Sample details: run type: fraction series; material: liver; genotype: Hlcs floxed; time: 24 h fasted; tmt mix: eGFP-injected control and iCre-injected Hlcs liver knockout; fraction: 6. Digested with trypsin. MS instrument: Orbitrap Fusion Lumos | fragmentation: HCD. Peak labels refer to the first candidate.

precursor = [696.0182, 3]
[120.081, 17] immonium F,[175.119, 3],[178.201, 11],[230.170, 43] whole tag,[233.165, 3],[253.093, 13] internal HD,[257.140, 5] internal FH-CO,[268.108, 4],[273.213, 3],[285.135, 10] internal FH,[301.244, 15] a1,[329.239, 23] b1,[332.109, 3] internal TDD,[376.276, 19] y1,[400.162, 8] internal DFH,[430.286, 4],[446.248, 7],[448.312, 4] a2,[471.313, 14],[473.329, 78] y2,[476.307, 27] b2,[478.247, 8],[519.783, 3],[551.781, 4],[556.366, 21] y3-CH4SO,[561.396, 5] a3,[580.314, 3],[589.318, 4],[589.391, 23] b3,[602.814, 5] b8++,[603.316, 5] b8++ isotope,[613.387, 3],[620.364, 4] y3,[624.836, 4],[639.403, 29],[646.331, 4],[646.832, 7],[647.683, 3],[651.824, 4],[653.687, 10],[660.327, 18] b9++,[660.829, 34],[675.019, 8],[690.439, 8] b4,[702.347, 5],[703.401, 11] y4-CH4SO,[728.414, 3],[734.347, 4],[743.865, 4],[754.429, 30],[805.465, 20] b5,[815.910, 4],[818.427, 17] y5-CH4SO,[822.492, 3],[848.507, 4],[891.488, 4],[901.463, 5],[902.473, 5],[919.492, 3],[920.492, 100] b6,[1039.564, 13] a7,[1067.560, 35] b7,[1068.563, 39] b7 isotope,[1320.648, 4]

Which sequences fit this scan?
1) [TMT6plex]-VFITDDFHDM[Oxidation]M[Oxidation]PK[TMT6plex] | confident, 99%